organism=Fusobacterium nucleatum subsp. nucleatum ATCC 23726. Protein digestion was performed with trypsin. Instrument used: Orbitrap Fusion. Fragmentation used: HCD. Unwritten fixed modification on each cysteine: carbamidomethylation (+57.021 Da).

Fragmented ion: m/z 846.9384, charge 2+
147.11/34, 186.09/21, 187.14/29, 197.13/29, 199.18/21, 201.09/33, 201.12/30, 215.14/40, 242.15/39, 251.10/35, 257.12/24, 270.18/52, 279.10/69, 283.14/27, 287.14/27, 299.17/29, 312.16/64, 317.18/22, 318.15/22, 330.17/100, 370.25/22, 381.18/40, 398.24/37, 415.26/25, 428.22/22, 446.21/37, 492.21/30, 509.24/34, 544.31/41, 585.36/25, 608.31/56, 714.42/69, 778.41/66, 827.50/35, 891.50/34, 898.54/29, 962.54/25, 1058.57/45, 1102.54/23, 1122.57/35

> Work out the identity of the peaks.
[(147.11, "y1 +K"), (381.18, "y3 +M(+15.99)S"), (509.24, "y4 +Q"), (608.31, "y5 +V"), (778.41, "y7 +GI"), (891.50, "y8 +L"), (962.54, "y9 +A"), (1122.57, "y10 +C"), (215.14, "b2 +IT"), (330.17, "b3 +D"), (317.18, "y3-64"), (492.21, "y4-17"), (544.31, "y5-64"), (714.42, "y7-64"), (827.50, "y8-64"), (898.54, "y9-64"), (1058.57, "y10-64"), (197.13, "b2-18"), (312.16, "b3-18"), (187.14, "a2"), (242.15, "internal LQ"), (270.18, "internal GIV"), (398.24, "internal GIVQ")]

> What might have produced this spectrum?
ITDLQCALGIVQM(+15.99)SK (firm)

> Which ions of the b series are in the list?
b2 and b3.

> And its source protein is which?
UDP-4-keto-6-deoxy-N-acetylglucosamine 4-aminotransferase (pseC, D5RFF7), residues 240 to 254.

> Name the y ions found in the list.
y1, y3, y4, y5, y7, y8, y9 and y10.